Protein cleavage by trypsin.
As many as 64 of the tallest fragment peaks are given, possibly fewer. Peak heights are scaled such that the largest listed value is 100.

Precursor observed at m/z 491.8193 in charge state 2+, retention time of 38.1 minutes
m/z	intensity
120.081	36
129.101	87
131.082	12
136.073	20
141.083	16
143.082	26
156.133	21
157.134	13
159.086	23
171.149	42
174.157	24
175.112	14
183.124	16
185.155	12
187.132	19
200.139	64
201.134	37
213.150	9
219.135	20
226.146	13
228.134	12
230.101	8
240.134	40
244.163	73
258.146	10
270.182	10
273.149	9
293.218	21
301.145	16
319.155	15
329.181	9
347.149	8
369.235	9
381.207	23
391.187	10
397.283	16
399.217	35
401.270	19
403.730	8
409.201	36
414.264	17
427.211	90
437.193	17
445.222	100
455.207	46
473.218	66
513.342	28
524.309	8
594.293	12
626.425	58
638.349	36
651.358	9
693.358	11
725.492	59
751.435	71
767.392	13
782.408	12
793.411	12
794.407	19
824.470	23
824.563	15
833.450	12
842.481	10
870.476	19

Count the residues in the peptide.
It has 10 residues.

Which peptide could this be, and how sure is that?
* GTVVLVGLPK, almost certain

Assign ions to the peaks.
y(1)-H2O = 129.101, y(2) = 244.163, y(7) = 725.492, y(6) = 626.425, b(3)-H2O = 240.134, y(5) = 513.342, y(8) = 824.563, a(2) = 131.082, b(3) = 258.146

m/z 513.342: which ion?
That peak, m/z 513.342, is y(5): the last 5 residues (VGLPK), charge 1+.

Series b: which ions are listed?
b3.